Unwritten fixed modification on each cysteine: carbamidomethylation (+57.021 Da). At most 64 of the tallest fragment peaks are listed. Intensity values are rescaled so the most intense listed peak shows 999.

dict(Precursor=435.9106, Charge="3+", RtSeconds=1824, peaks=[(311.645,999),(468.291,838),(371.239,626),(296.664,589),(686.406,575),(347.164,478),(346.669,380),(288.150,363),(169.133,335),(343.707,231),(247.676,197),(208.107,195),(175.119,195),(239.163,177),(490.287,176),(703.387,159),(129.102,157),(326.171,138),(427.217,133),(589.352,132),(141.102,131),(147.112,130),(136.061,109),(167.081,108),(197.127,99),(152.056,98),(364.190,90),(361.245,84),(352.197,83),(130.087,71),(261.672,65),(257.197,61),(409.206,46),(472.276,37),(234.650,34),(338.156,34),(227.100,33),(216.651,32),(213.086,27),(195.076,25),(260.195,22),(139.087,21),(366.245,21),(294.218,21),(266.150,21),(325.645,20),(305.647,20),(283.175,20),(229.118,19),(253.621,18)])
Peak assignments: {"y6": 686.406, "y6²⁺": 343.707, "y4": 490.287, "b2²⁺": 129.102, "int. PVE": 326.171, "int. PVET": 427.217, "y5": 589.352, "y1": 147.112, "y3": 361.245, "y1-NH3": 130.087, "b5-H3PO4²⁺": 261.672, "b2": 257.197, "y4-H2O": 472.276, "y2": 260.195}
Interpretation: KKS(ph)PVPVETLK
Confidence: 0.99
Other contenders: none close
Modifications: phosphorylation on S3 | Formula: C56H101N14O19P | Mass error: -0.4 ppm | From protein: Leucine-rich repeat flightless-interacting protein 1 (LRRFIP1, Q32MZ4) | Protein's organism: Homo sapiens | Measured neutral mass: 1304.710 Da | Stretches of unproven order: S3-V5

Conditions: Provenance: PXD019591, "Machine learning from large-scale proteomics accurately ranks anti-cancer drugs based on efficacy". Taxon: Homo sapiens. Sample details: material: cancer cell line. The sample was digested using trypsin. Data were collected on Q Exactive Plus.